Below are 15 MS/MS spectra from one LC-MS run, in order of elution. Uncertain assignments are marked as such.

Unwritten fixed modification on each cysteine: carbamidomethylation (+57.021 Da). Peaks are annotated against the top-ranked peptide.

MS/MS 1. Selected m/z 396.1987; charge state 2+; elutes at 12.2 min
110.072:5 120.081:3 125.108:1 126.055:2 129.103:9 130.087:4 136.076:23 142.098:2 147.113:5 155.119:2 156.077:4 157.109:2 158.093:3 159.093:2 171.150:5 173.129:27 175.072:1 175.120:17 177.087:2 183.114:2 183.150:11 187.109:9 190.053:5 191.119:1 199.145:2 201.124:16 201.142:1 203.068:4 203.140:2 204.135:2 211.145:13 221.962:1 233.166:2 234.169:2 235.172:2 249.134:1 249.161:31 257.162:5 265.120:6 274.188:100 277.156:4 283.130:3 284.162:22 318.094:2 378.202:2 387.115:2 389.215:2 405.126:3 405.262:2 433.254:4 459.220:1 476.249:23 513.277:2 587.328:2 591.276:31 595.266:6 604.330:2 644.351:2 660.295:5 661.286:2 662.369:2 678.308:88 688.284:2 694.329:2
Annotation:
y1 +R: 175.120
y2 +V: 274.188
y3 +D: 389.215
y4 +S: 476.249
y5 +D: 591.276
y6 +S: 678.308
b2 +IS: 201.124
y1-H2O: 157.109
y1-NH3: 158.093
y2-NH3: 257.162
y4-NH3: 459.220
y6-H2O: 660.295
y6-NH3: 661.286
b2-H2O: 183.114
a2: 173.129
int(SD-CO): 175.072
int(SD): 203.068
int(DSD): 318.094
int(SDSD): 405.126
Sequence: ISDSDVR, probability 0.98

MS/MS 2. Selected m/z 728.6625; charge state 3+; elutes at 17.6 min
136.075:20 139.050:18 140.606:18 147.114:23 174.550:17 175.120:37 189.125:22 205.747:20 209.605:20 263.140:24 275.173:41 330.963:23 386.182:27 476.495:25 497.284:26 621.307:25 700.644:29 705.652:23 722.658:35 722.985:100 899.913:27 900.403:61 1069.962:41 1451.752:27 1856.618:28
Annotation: none made
Sequence: none found

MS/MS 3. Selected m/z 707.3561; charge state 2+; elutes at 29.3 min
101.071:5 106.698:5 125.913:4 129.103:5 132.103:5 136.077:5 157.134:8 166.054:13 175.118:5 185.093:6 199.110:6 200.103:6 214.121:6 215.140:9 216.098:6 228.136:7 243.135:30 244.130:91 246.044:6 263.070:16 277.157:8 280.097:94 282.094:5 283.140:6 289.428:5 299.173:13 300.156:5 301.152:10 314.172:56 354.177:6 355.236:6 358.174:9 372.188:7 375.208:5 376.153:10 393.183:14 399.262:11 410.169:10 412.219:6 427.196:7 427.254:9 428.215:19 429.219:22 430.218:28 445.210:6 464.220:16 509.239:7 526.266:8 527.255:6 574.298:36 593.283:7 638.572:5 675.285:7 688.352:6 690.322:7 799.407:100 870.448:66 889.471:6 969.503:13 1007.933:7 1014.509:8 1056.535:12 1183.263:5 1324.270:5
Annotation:
y1 +R: 175.118
y6: 574.298
y8 +PQ: 799.407
y9 +A: 870.448
y10 +V: 969.503
y11 +S: 1056.535
b3 +SGV: 244.130
b4 +N: 358.174
b5 +S: 445.210
b5-H2O: 427.196
b6-H2O: 526.266
b6-NH3: 527.255
int(GTG): 216.098
int(QPG): 283.140
int(VNS): 301.152
int(NSVA): 372.188
imm(Q): 101.071
Sequence: SGVNSVAPQPGTGSR, probability 0.99

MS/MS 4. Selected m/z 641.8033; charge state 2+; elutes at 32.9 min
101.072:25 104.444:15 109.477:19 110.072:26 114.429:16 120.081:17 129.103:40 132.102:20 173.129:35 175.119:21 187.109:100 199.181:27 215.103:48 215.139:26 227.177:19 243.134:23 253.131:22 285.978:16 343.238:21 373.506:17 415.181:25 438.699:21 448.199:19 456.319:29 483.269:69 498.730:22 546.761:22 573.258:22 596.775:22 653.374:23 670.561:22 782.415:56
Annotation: none made
Sequence: unidentified

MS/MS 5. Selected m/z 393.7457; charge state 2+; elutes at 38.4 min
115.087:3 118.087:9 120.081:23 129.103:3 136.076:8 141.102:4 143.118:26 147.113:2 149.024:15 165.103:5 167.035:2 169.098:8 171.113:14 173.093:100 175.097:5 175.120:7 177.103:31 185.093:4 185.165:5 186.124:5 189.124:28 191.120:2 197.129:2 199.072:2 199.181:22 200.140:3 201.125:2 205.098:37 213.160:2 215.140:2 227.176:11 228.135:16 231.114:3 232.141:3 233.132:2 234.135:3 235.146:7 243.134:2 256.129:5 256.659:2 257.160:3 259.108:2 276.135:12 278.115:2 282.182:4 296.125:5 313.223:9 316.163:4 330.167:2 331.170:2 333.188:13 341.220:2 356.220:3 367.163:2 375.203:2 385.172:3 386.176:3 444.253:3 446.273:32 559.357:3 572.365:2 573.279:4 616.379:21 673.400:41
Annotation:
y1 +R: 175.120
y2 +G: 232.141
y3 +T: 333.188
y4 +I: 446.273
y5 +I: 559.357
y6 +G: 616.379
y7 +G: 673.400
b2 +LG: 171.113
b3 +G: 228.135
b4 +I: 341.220
y3-NH3: 316.163
a2: 143.118
a3: 200.140
a4: 313.223
Sequence: LGGIITGR, probability 0.98

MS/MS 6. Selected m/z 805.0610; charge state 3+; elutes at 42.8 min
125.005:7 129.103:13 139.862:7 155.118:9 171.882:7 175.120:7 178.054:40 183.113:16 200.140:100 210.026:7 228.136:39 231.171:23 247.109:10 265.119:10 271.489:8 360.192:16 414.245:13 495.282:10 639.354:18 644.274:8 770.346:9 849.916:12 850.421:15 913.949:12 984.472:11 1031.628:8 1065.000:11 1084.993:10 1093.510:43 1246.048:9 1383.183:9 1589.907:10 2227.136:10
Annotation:
y1 +R: 175.120
y4 +PAA: 414.245
y6 +PQ: 639.354
y9 +EES: 984.472
y16^2: 849.916
y17^2 +Q: 913.949
y20^2 +SSQ: 1065.000
y21^2 +G: 1093.510
b2 +NL: 228.136
y21-NH3^2: 1084.993
a2: 200.140
y16^2 M+1: 850.421
Sequence: NLGSSQQDASLEAKEESPQPAAR, probability 0.90

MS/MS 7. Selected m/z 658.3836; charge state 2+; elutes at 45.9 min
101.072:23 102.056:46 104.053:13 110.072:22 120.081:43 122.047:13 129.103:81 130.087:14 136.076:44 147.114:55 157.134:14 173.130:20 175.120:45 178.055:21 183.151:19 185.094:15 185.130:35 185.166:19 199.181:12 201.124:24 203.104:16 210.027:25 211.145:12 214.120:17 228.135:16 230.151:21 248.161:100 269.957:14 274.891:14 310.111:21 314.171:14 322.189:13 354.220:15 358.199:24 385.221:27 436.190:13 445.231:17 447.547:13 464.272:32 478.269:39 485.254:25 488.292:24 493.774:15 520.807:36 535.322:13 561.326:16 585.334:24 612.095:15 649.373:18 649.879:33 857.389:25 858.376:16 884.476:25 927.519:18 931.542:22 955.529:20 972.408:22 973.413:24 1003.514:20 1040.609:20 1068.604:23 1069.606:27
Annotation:
y1 +K: 147.114
y2 +T: 248.161
y5 +EAI: 561.326
y8 +KLE: 931.542
b3 +RLD: 385.221
b7: 884.476
b8 +A: 955.529
b8^2: 478.269
b9 +I: 1068.604
b10^2 +T: 585.334
y1-H2O: 129.103
y1-NH3: 130.087
y2-H2O: 230.151
a9: 1040.609
prec-H2O^2: 649.373
prec-NH3^2: 649.879
int(EAI): 314.171
imm(E): 102.056
b9 M+1: 1069.606
Sequence: RLDKLEEAITK, probability 0.80

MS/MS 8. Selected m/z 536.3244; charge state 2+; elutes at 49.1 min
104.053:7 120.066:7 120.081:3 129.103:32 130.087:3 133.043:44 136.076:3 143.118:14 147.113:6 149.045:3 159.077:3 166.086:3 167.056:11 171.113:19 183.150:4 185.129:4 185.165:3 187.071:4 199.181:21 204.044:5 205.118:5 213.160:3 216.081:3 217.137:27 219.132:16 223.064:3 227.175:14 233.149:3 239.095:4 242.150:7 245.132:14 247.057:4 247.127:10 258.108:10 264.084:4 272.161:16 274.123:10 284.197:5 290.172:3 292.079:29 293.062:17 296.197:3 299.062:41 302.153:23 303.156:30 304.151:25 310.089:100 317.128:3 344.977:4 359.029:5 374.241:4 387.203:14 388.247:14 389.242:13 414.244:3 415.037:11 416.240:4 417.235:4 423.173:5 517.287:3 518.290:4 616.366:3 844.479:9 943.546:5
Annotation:
y1 +K: 147.113
y4 +GVA: 374.241
y6 +LE: 616.366
y8 +DI: 844.479
y9 +V: 943.546
y1-H2O: 129.103
y1-NH3: 130.087
Sequence: KVDILEGVAK, probability 0.90

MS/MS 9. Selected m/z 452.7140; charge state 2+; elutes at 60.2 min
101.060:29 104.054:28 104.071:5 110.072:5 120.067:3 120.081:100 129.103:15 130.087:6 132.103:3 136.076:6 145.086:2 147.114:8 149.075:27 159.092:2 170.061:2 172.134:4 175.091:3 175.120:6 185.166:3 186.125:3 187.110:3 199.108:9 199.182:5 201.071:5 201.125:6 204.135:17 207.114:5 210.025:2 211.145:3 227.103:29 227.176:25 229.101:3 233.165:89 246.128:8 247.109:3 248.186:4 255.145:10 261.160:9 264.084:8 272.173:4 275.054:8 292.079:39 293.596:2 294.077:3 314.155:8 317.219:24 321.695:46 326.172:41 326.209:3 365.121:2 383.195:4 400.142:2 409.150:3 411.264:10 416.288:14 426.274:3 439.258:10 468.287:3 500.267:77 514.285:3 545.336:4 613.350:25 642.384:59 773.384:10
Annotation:
y1 +R: 175.120
y2 +P: 272.173
y4 +PM: 500.267
y5 +I: 613.350
y6 +C: 773.384
b2 +MC: 292.079
y2-NH3: 255.145
a2: 264.084
imm(M): 104.054
Sequence: MCIPMPR, probability 0.85

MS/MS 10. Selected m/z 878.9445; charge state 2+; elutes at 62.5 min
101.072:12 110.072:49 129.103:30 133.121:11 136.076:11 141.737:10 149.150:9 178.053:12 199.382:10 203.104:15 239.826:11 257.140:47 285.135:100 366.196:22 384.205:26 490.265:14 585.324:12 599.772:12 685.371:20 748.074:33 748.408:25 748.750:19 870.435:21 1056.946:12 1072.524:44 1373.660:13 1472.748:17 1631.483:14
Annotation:
y4: 490.265
y9: 1072.524
y13: 1472.748
b2 +HF: 285.135
b3 +V: 384.205
b6 +SLT: 685.371
y1-H2O: 129.103
b3-H2O: 366.196
a2: 257.140
prec-NH3^2: 870.435
imm(Q): 101.072
imm(H): 110.072
Sequence: HFVSLTPNELEQNTK, probability 0.90

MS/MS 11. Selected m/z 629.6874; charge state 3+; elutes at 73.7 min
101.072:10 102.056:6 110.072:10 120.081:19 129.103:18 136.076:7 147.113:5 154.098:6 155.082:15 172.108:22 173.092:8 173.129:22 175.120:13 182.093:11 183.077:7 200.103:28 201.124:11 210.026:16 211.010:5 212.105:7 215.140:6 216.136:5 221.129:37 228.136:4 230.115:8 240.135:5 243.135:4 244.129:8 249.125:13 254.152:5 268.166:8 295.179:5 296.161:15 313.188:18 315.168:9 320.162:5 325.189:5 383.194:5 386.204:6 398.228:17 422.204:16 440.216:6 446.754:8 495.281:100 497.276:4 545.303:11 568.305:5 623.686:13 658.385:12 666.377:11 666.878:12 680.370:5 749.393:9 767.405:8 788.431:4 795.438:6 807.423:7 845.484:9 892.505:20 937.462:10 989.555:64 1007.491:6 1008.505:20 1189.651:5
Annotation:
y1 +R: 175.120
y5: 545.303
y6 +L: 658.385
y7 +H: 795.438
y7^2: 398.228
y8 +P: 892.505
y8^2: 446.754
y9 +P: 989.555
y9^2: 495.281
y13^2: 666.377
b2 +QA: 200.103
b3 +I: 313.188
y4-NH3^2: 221.129
b2-H2O: 182.093
b2-NH3: 183.077
b3-H2O: 295.179
b3-NH3: 296.161
b4-NH3: 383.194
b5-NH3: 440.216
b8-H2O: 680.370
b9-H2O: 767.405
a1: 101.072
a2: 172.108
prec-H2O^3: 623.686
int(IS-CO): 173.129
int(IS): 201.124
int(AAS-H2O): 212.105
int(GVA): 228.136
int(AAS): 230.115
int(SGV): 244.129
int(SGVA): 315.168
imm(H): 110.072
y13^2 M+1: 666.878
Sequence: QAISGVAASLPPHLSSPVR, probability 0.99

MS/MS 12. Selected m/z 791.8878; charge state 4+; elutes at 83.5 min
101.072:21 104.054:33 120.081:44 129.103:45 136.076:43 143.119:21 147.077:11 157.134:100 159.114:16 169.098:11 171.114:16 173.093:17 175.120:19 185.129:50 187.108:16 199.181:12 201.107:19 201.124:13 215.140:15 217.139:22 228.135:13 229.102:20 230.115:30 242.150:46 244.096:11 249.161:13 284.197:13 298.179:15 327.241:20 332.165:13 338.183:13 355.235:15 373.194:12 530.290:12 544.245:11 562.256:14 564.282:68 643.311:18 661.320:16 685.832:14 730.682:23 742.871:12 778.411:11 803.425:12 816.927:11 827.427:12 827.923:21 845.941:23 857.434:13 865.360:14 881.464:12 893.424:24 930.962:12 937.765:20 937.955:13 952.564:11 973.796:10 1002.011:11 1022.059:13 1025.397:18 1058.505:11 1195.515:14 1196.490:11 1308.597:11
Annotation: none made
Sequence: unidentified

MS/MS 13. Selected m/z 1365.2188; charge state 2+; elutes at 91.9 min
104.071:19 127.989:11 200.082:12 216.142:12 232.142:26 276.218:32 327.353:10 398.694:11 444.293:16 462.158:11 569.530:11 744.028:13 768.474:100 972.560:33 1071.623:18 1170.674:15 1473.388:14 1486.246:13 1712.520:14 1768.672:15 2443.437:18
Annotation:
y2 +GR: 232.142
y4 +LV: 444.293
y7 +PQV: 768.474
y9 +GF: 972.560
y10 +V: 1071.623
Sequence: ELASNSTEVQGNITDVVGFPQVLVGR, probability 0.60

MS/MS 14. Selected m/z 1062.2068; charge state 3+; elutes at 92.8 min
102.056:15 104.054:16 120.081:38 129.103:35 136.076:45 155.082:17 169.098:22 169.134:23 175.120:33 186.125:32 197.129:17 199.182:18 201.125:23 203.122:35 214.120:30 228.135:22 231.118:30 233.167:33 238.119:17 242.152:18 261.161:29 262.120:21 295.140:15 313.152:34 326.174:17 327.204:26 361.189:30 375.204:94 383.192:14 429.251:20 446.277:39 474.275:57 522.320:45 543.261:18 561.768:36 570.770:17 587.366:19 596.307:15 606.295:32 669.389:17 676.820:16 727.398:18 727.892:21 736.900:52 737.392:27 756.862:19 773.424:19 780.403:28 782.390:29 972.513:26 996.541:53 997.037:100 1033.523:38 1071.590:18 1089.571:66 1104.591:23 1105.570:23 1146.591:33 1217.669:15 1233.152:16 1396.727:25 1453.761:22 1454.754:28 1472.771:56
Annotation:
y5: 587.366
y9: 1033.523
y10 +A: 1104.591
y11 +L: 1217.669
y14 +PGT: 1472.771
y14^2: 736.900
y15^2 +S: 780.403
b2 +VM: 231.118
b5 +PNT: 543.261
y1-H2O: 129.103
y14-H2O: 1454.754
y14-H2O^2: 727.892
a2: 203.122
int(AAA): 214.120
int(PNT-H2O): 295.140
int(PNT): 313.152
int(AAAL): 327.204
imm(E): 102.056
imm(M): 104.054
Sequence: VMPNTPCLVGETAAALSPGTLATTEDVELVK, probability 0.85

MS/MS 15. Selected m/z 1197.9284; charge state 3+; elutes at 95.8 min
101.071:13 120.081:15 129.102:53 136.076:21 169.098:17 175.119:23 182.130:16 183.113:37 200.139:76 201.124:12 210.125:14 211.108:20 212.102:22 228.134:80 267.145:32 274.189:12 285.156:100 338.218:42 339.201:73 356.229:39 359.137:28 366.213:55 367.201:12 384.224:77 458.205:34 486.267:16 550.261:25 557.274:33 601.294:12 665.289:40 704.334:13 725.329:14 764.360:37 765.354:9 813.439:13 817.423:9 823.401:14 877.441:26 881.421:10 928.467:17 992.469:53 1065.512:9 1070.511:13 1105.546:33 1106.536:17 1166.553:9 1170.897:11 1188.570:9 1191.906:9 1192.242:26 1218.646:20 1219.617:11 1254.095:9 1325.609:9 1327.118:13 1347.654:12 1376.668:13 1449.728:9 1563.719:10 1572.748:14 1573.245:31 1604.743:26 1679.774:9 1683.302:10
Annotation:
y1 +R: 175.119
y2 +V: 274.189
y4 +M[Oxidation]E: 550.261
y5 +D: 665.289
y6 +V: 764.360
y7 +L: 877.441
y8 +D: 992.469
y9 +L: 1105.546
y10 +L: 1218.646
y27^2: 1604.743
b2 +QV: 228.134
b3 +G: 285.156
b4 +V: 384.224
y4-CH4SO: 486.267
y5-CH4SO: 601.294
y8-CH4SO: 928.467
b2-H2O: 210.125
b2-NH3: 211.108
b3-H2O: 267.145
b4-H2O: 366.213
b4-NH3: 367.201
b7-NH3: 725.329
b8-H2O: 823.401
a1: 101.071
a2: 200.139
a4: 356.229
prec-H2O^3: 1191.906
prec-NH3^3: 1192.242
int(PN): 212.102
int(PNM[Oxidation]): 359.137
int(VPNM[Oxidation]): 458.205
int(PNM[Oxidation]VV): 557.274
imm(F): 120.081
Sequence: QVGVPNM[Oxidation]VVFLNKEDQVDDTELLDLVDM[Oxidation]EVR, probability 0.90

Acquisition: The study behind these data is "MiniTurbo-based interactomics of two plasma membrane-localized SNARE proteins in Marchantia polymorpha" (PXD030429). organism=Marchantia polymorpha. The study sets up miniTurbo-based proximity biotin labelling in the liverwort Marchantia polymorpha, using the plasma membrane SNARE proteins MpSYP12A and MpSYP13B as baits. Streptavidin pulldowns are compared with a Myc co-immunoprecipitation approach to identify candidate interactors of each SNARE. The peptides result from digestion with trypsin. Recorded with HCD fragmentation (instrument: Q Exactive).